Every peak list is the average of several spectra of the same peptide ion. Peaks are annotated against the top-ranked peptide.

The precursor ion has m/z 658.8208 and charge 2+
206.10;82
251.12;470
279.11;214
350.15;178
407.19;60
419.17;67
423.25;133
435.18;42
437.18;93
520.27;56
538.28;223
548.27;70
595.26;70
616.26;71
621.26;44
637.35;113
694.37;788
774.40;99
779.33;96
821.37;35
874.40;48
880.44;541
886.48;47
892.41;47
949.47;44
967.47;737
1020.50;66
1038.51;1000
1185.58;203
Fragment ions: y(9) at 1038.51, y(6) at 694.37, y(8) at 967.47, y(7) at 880.44, a(2) at 251.12, y(4) at 538.28, b(2) at 279.11, y(10) at 1185.58, b(3) at 350.15, y(3) at 423.25, y(5) at 637.35, b(4) at 437.18, b(4)-18 at 419.17, y(9)-18 at 1020.50, y(4)-18 at 520.27, y(8)-18 at 949.47, internal-GVDY at 435.18
Best candidate: MFASWGVDYLK - almost certain, 99%
Modified residues: none | Molecular formula: C63H89N13O16S | Intensity explained: 87% | Bond coverage: 8 of 10 | Residues whose order the peaks leave open: Y9-K11

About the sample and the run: The analysed material came from Zea mays. Fragmentation | CID.